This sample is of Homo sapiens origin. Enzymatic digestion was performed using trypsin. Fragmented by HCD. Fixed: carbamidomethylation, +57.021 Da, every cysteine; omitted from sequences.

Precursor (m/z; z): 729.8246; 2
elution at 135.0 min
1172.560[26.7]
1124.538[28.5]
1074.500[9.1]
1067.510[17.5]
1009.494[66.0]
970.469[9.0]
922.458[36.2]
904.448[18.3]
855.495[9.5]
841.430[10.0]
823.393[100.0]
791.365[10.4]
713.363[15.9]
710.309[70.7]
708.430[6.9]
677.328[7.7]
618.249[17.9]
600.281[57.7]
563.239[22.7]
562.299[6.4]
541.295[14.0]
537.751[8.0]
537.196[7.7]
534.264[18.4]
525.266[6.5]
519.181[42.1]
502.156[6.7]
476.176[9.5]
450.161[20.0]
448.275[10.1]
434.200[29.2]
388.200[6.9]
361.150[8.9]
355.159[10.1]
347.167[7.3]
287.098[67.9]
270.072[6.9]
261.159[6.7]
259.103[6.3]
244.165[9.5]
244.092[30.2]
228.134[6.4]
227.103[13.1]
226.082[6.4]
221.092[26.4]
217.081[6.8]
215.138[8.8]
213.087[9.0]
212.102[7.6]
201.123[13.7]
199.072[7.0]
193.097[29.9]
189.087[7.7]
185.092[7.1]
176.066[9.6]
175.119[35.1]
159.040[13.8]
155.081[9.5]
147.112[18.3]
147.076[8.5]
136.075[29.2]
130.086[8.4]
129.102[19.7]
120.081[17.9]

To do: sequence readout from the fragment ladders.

The precursor is at m/z 729.8246, its charge is 2+, and its neutral mass is 1457.635 Da.

Series: y; read from: C-terminus; start: water plus a proton (19.018):
y1 175.119: +156.101 = R
y3 347.167: +172.048 = possibly D + G
y4 434.200: +87.033 = S
y5 563.239: +129.039 = E
y6 710.309: +147.070 = F
y7 823.393: +113.084 = L/I
y8 922.458: +99.065 = V
y9 1009.494: +87.036 = S
y10 1172.560: +163.066 = Y
From the last y ion to the whole peptide (MH+): 286.08 = a gap, not read here

Reading from the N-terminal end, the b series starts at a proton (1.007):
b1 159.040: +158.033 = D with the terminal +43.01
b2 287.098: +128.058 = Q
b3 450.161: +163.063 = Y
b4 537.196: +87.035 = S

Putting the steps together: (+43.01)-DQYSVLFES{172.048}R. This is not a full sequence. Any L could be I.

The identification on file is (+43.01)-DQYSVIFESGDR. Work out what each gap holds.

172.048: GD, 172.048 by calculation
Its calculated mass is 1457.642 Da, and the precursor gives 1457.635.

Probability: 99%
What each peak is: imm. F (120.081) | imm. Y (136.075) | b1+ (159.040) | y1+ (175.119) | internal ES-CO (189.087) | internal ES-H2O (199.072) | internal ES (217.081) | a2+ (259.103) | internal IF (261.159) | b2-NH3+ (270.072) | b2+ (287.098) | y3+ (347.167) | y4+ (434.200) | b3+ (450.161) | b4-H2O+ (519.181) | b4+ (537.196) | y5+ (563.239) | b5-H2O+ (618.249) | y6+ (710.309) | y7+ (823.393) | y8-H2O+ (904.448) | y8+ (922.458) | y9+ (1009.494) | y10+ (1172.560)